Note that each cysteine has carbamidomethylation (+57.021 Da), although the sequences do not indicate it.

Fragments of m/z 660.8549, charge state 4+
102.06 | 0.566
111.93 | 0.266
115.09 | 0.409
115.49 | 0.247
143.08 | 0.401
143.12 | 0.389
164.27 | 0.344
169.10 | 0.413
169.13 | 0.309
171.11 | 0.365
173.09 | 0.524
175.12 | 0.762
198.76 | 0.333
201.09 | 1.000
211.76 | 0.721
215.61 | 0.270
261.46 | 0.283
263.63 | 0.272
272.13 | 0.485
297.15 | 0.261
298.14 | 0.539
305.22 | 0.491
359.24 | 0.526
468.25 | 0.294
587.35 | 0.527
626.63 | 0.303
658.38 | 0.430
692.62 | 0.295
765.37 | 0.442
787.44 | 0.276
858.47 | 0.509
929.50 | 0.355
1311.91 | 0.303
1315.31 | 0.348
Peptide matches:
  AEAPVPAEPAPQAAVAVAAAAEAVEAIR (confidence 90%)
Elemental formula: C116H190N32O38 | Theoretical neutral mass: 2639.3919 Da | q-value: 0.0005 | Neutral mass: 2639.390 Da | Order not shown by the fragments: A1-E2, P4-V5, P6-E8, P9-A19, V24-E25, A26-I27
Explained peaks:
b2 201.09
y1 175.12
E immonium 102.06
int EAP 298.14
y5 587.35
y3 359.24
a2 173.09
y8 858.47
b3 272.13
b8 765.37
y6 658.38
int AP 169.10
int AA-CO 115.09
int AA 143.08
int AV-CO 143.12
int AV 171.11
y9 929.50
b5 468.25
y7 787.44
int APQ 297.15

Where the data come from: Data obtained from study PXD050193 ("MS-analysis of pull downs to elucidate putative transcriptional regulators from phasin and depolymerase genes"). This one is from Cupriavidus necator H16. Digestion: trypsin. For these measurements the instrument was Q Exactive HF. Multiply charged fragments may be listed at their singly charged m/z, since the data were charge-deconvoluted.